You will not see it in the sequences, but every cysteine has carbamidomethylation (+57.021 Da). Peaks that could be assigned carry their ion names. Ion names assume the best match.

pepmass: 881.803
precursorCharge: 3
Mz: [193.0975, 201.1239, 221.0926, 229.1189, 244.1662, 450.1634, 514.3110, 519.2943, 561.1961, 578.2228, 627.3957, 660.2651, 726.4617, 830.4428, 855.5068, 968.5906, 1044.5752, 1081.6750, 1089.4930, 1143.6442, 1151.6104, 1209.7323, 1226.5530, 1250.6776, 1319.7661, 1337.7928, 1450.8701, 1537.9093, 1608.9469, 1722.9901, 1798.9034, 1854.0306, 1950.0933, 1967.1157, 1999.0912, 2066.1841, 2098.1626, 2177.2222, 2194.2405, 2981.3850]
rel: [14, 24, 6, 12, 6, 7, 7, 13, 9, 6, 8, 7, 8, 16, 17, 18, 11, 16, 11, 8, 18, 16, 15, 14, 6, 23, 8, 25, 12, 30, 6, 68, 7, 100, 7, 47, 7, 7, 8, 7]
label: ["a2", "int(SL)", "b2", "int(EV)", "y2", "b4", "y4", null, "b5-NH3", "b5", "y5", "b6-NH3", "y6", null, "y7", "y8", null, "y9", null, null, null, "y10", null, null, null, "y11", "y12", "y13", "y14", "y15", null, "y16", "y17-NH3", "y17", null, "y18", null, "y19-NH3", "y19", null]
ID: GYDNQVIMNASLQQLIEVLRNPK (secure)
Calculated mass: 2642.3850 Da | Bonds covered: 18 of 22 | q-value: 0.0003 | Observed mass: 2642.387 Da | Order not fixed by the main ion series: G1-Y2, D3-N4, R20-N21, P22-K23

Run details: The sample was taken from Saccharomyces cerevisiae. Experimental condition: material: affinity pull-down eluate. Proteolysis was carried out with trypsin. The data come from Orbitrap Fusion Lumos. Where isotope peaks gave a fragment's charge, it was converted to its singly charged m/z.